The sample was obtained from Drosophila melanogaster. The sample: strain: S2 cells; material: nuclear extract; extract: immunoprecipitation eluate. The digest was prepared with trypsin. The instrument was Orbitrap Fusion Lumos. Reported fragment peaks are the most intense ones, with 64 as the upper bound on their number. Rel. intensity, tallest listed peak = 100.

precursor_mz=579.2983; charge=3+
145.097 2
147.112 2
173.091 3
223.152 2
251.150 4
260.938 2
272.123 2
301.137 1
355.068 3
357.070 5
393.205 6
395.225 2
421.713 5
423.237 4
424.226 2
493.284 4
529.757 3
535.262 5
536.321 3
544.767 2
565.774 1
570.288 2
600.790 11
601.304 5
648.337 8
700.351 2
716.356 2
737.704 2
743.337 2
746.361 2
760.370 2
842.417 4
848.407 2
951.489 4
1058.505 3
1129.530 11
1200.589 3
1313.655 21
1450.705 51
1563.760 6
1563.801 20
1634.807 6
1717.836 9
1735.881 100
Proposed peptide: TALHLAASEGHLEC[+57.0215]VK
Match confidence: confident
Alternatives: none found
Elemental formula: C74H122N22O24S; Precursor error: +0.4 ppm; Bonds covered: 12 of 15; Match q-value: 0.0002; Observed mass: 1734.873 Da; Stretches of unproven order: S8-E9, E13-V15
Fragment ions:
- 147.112: y1
- 535.262: y4
- 648.337: y5
- 393.205: y6 2+
- 842.417: y7
- 421.713: y7 2+
- 1058.505: y9
- 529.757: y9 2+
- 1129.530: y10
- 1200.589: y11
- 600.790: y11 2+
- 1313.655: y12
- 1450.705: y13
- 1563.801: y14
- 1634.807: y15
- 173.091: b2
- 423.237: b4
- 536.321: b5
- 951.489: b10
- 145.097: a2
- 1735.881: parent
- 251.150: internal LH